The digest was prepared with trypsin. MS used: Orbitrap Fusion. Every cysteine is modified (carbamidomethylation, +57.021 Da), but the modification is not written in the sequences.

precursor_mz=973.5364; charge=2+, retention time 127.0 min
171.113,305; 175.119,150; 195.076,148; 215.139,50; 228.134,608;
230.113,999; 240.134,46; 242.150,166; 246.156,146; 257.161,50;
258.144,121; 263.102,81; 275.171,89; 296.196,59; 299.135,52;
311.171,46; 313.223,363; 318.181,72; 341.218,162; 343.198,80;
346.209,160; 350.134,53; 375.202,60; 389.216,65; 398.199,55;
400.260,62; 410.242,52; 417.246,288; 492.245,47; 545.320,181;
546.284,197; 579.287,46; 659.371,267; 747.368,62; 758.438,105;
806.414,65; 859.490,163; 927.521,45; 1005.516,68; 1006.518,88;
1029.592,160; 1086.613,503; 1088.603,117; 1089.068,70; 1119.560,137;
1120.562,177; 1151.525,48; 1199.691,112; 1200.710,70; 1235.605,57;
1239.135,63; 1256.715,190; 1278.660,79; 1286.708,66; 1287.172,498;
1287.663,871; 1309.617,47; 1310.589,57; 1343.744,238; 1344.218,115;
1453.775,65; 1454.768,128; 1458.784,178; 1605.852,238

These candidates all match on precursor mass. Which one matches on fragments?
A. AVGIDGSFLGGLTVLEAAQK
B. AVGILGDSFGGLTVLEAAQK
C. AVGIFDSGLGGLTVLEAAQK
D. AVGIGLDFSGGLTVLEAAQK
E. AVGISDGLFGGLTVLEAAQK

Final answer: C, AVGIFDSGLGGLTVLEAAQK. Series b and y, matched ions: 15 for A, 13 for B, 18 for C, 13 for D and 13 for E.

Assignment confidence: very high, 99%
Peak labels:
ion	m/z
b2	171.113
internal LT	215.139
b3	228.134
y2-H2O	257.161
y2-NH3	258.144
internal FD	263.102
y2	275.171
a4	313.223
internal GIF	318.181
b4	341.218
y3	346.209
internal FDS	350.134
y4	417.246
y5	546.284
y6	659.371
b8	747.368
y7	758.438
y8	859.490
y10	1029.592
y11	1086.613
y12	1199.691
y13	1256.715
y14	1343.744
y15	1458.784
y16	1605.852
Likely also present: TQIPSNVLTTRENLLDNPTFDLWAR, 3+, precursor 972.17. Ions: y1 175.119, b2 230.113, y2 246.156, b3 343.198, y4 545.320, y8 1005.516, y9 1119.560, b13 1454.768